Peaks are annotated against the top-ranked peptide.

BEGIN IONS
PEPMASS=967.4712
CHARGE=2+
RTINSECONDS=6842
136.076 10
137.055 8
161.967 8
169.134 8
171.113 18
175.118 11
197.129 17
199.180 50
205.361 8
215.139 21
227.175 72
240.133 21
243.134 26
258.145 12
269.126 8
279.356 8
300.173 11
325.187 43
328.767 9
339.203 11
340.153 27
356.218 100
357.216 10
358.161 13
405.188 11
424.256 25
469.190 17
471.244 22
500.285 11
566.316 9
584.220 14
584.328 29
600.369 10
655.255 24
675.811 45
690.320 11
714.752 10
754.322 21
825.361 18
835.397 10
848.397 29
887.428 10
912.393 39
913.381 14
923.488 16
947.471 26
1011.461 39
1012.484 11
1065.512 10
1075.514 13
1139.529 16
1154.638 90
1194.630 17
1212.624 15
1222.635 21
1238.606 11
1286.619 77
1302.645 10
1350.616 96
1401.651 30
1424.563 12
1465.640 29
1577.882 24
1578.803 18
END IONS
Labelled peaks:
y1 +R: 175.118
y3 +M[Oxidation]M[Oxidation]: 469.190
y4 +D: 584.220
y5 +A: 655.255
y6 +V: 754.322
y7 +A: 825.361
y8 +S: 912.393
y9 +V: 1011.461
y11 +GA: 1139.529
y13 +PN: 1350.616
y13++: 675.811
y14 +D: 1465.640
b2 +LL: 227.175
b3 +E: 356.218
b5 +ID: 584.328
b9: 923.488
y6-CH4SO: 690.320
y8-CH4SO: 848.397
y11-CH4SO: 1075.514
y13-CH4SO: 1286.619
y14-CH4SO: 1401.651
b5-H2O: 566.316
a2: 199.180
int AV: 171.113
int LE-CO: 215.139
int AVS-H2O: 240.133
int LE: 243.134
int AVS: 258.145
int PNG: 269.126
int EID-H2O: 340.153
int VSAV: 357.216
int EID: 358.161
int LEID: 471.244
Putative IDs:
* LLEIDPNGAVSAVADM[Oxidation]M[Oxidation]R, secure
PTMs: oxidation on M16 and oxidation on M17 | Chemical formula: C80H136N22O29S2 | Precursor error: -0.3 ppm | Cleavages seen: 13 of 17 | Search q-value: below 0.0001 | Measured neutral mass: 1932.928 Da | Order not fixed by the main ion series: P6-N7, G8-A9

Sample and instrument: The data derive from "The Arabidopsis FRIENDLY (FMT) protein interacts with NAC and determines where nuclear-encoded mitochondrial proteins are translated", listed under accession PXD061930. Source species: Arabidopsis thaliana. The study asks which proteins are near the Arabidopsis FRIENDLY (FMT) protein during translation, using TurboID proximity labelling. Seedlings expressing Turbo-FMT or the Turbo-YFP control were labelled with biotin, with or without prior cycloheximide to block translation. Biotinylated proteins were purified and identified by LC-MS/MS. Experimental condition: material: seedlings; time: 8 days growth, 6 h biotin labelling; medium: liquid medium; extract: streptavidin-purified biotinylated proteins, on-bead trypsin digest. Enzymatic digestion was performed using trypsin. Instrument = Q Exactive Plus.